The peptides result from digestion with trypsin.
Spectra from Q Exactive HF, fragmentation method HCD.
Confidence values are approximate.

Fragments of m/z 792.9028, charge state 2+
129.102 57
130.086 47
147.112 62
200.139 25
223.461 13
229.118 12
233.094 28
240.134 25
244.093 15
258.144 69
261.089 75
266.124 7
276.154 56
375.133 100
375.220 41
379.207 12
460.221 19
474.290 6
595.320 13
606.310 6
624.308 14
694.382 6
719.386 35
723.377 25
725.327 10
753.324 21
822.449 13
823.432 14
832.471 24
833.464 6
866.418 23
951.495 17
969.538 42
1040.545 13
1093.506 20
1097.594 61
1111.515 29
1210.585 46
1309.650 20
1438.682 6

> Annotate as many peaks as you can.
129.102 [y1-H2O]; 130.086 [y1-NH3]; 147.112 [y1]; 229.118 [internal-VE]; 233.094 [a2]; 244.093 [internal-EN]; 258.144 [y2-H2O]; 261.089 [b2]; 266.124 [internal-GAH]; 276.154 [y2]; 375.133 [b3]; 375.220 [y3]; 379.207 [internal-IGAH]; 474.290 [y4]; 719.386 [y7]; 753.324 [b7]; 832.471 [y8]; 866.418 [b8]; 969.538 [y9]; 1093.506 [b11-H2O]; 1097.594 [y11]; 1111.515 [b11]; 1210.585 [b12]; 1309.650 [b13]; 1438.682 [b14]

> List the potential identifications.
MENIGAHLSSAVVEK [near certain, 99%]

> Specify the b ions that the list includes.
b2, b3, b7, b8, b11, b12, b13 and b14.

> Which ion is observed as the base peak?
The annotation at m/z 375.133 is b3, which stands for the first 3 residues (MEN), charge 1+.